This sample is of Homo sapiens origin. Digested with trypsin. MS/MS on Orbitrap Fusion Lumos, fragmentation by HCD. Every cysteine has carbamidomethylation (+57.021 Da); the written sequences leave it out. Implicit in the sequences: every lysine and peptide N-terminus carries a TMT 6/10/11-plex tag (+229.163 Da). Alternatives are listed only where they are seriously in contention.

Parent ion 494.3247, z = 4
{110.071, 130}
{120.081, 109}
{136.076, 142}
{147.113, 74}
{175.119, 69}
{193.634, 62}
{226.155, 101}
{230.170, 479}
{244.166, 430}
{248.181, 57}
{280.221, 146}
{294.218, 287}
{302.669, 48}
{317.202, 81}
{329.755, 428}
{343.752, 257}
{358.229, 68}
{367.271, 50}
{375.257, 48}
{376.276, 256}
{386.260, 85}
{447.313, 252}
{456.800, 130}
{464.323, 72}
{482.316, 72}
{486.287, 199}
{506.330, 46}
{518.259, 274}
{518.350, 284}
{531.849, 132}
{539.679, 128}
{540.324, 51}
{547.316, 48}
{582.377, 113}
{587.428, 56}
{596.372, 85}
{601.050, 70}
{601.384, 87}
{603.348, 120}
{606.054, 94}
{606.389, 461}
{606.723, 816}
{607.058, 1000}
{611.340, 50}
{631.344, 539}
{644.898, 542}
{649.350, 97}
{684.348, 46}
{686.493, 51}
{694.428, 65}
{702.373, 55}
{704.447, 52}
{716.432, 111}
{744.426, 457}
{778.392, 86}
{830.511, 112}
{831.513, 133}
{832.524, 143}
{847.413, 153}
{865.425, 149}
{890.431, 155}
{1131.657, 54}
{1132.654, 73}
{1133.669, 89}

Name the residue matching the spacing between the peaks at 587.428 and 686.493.
The gap comes to 99.065. The residue that fits is valine (V), residue mass 99.068.

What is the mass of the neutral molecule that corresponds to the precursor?
It comes to 1973.270 Da, via (m/z − 1.00728) × 4.

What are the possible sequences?
KVPEVTEKK (confident)

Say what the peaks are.
whole tag = 230.170, b1^2 = 294.218, b2^2 = 343.752, y2^2 = 367.271, y1 = 376.276, b4^2 = 456.800, y4^2 = 482.316, b5^2 = 506.330, y5^2 = 531.849, b1 = 587.428, y6^2 = 596.372, y7^2 = 644.898, b2 = 686.493, y8^2 = 694.428
Probable co-eluting peptide: QQYESVAAK [z=3] - y2 = 447.313, b2 = 486.287, y3 = 518.350, b3 = 649.350, y5 = 704.447, b4 = 778.392, b5 = 865.425